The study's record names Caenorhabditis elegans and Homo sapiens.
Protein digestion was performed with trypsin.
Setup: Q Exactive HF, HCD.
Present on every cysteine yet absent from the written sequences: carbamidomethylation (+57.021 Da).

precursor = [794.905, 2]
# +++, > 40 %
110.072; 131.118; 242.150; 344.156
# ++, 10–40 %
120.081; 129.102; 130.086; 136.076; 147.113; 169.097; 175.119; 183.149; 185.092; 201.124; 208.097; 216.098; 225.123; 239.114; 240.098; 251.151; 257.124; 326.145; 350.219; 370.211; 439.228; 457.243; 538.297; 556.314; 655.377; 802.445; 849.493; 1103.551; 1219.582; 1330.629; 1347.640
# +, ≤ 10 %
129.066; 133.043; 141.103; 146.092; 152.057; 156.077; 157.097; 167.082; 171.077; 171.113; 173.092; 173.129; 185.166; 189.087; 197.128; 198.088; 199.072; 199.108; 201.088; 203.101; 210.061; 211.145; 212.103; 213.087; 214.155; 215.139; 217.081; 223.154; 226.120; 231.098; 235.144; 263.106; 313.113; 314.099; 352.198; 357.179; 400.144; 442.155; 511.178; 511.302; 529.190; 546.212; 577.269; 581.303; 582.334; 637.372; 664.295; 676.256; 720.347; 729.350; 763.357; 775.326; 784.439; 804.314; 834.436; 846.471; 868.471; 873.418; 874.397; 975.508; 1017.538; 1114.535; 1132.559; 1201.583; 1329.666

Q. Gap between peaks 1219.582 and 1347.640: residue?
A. The observed gap, 128.058, agrees with the residue mass of glutamine (Q), 128.059.

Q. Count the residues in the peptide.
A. 14 residues long.

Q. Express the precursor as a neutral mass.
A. Result 1587.795 Da; calc: (m/z − 1.00728) × 2.

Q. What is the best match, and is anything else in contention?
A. IQQSDSQFVVLHTS, 0.99

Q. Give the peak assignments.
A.
imm H 110.072
imm F 120.081
y2-H2O 189.087
int. QS-H2O 198.088
a2 214.155
int. QS 216.098
int. LH-CO 223.154
b2-NH3 225.123
int. HT 239.114
b2 242.150
int. LH 251.151
int. QQ 257.124
y3-H2O 326.145
y3 344.156
int. VLH 350.219
b3-H2O 352.198
b3 370.211
b4-H2O 439.228
b4 457.243
y5-H2O 538.297
y5 556.314
y6-H2O 637.372
y6 655.377
y13-H2O++ 729.350
y7-H2O 784.439
y7 802.445
y9 1017.538
b10-H2O 1114.535
b10 1132.559
y11-H2O 1201.583
y11 1219.582
y12-H2O 1329.666
y12-NH3 1330.629
y12 1347.640

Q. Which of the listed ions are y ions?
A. y3, y5, y6, y7, y9, y11 and y12.